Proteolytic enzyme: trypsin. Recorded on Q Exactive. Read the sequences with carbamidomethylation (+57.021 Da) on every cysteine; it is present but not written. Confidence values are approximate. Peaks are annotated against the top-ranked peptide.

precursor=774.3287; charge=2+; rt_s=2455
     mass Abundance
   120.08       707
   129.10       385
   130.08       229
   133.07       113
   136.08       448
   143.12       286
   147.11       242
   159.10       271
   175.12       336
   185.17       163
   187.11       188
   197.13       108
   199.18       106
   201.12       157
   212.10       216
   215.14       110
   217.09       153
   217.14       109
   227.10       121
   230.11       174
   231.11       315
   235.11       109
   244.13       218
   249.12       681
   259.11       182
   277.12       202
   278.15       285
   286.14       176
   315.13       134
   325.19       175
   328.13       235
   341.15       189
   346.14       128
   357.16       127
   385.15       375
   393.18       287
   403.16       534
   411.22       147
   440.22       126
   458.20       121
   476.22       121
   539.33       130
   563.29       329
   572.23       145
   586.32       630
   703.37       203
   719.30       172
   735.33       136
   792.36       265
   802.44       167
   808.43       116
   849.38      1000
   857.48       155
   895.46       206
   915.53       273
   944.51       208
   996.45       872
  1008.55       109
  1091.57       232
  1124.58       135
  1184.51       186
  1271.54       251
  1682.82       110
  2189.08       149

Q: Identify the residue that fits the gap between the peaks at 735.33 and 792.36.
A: The spacing of 57.03 matches glycine (G), whose residue mass is 57.02.

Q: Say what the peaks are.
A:
120.08	F immonium
129.10	y1-H2O
130.08	y1-NH3
147.11	y1
235.11	int(FS)
249.12	a2
259.11	b2-H2O
277.12	b2
278.15	y2
346.14	b3-H2O
393.18	y3
403.16	b4-H2O
563.29	y5
735.33	y7
792.36	y8
849.38	y9
996.45	y10
1184.51	y12
1271.54	y13

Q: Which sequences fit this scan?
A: EFSGMFGGGDGLDMK
Probability: 0.99

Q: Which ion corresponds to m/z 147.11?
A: The ion y1 accounts for m/z 147.11: the last residue (K), charge 1+.

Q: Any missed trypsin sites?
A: Count: 0.

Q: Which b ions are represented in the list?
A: b2.

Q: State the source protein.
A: Signal recognition particle 54 kDa protein (PHYPA_031181, A0A2K1I9U5, Physcomitrium patens), residues 484 to 498; number of other genes with the same peptide: 1.